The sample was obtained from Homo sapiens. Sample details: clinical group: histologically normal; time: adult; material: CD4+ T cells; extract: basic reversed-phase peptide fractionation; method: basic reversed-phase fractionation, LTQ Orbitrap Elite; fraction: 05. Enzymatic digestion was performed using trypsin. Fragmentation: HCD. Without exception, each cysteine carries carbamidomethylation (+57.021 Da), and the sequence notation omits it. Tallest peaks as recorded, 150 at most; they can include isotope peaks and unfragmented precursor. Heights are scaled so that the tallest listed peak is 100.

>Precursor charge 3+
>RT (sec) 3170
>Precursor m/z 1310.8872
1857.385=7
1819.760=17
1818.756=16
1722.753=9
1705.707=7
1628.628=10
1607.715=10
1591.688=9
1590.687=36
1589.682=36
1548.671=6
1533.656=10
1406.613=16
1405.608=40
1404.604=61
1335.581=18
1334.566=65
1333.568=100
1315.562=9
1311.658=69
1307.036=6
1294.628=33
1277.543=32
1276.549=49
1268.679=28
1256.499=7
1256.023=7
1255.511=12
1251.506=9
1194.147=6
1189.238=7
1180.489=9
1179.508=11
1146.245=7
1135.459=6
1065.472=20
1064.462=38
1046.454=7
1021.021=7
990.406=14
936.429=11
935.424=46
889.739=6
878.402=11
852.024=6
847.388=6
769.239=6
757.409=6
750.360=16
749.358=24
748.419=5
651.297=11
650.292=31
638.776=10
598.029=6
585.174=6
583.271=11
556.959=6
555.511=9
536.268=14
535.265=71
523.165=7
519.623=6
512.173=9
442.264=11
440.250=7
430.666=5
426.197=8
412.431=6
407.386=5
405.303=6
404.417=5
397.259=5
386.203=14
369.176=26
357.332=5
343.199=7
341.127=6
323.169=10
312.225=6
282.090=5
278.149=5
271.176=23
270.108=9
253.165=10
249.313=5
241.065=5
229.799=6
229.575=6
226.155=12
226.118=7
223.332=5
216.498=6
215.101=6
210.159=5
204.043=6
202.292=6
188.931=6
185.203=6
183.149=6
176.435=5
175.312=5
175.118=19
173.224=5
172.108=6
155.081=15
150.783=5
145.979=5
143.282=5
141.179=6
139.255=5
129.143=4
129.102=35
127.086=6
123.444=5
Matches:
  [+43.0058]-KVDVDEYDENKFVDEEDGGDGQAGPDEGEVDSCLR (prob. 0.90)
Chemical formula: C160H240N44O70S
Monoisotopic mass: 3929.6294 Da
Error: +2.6 ppm
Backbone bonds with an ion: 15 of 34
Order not shown by the fragments: V4-D17, G18-D20, G21-Q22, P25-D26, S32-L34
Fragment annotation:
* 1333.568 = y12
* 535.265 = y4
* 1334.566 = y12 iso1
* 1404.604 = y13
* 1276.549 = y11
* 935.424 = y8
* 1405.608 = y13 iso1
* 1064.462 = y9
* 1590.687 = y15 iso1
* 1589.682 = y15
* 1277.543 = y11 iso1
* 650.292 = y5
* 369.176 = b3-NH3
* 749.358 = y6
* 271.176 = b2
* 1065.472 = y9 iso1
* 175.118 = y1
* 1335.581 = y12 iso2
* 1819.760 = y18 iso1
* 1818.756 = y18
* 750.360 = y6 iso1
* 1406.613 = y13 iso2
* 155.081 = int(GP)
* 386.203 = b3
* 536.268 = y4 iso1
* 990.406 = b8-NH3
* 1255.511 = b22-NH3++
* 936.429 = y8 iso1
* 878.402 = y7
* 583.271 = b5-NH3
* 651.297 = y5 iso1
* 638.776 = y11++
* 253.165 = b2-H2O
* 1607.715 = b13-NH3
* 1722.753 = b14-NH3
* 270.108 = int(GPD)
* 1315.562 = y12-H2O
* 1591.688 = y15 iso2
* 226.118 = int(AGP)
* 1046.454 = y9-H2O
* 523.165 = int(DEYD)
* 1256.023 = b22-NH3++ iso1
* 127.086 = b2-H2O++
* 215.101 = int(VD)
* 172.108 = b1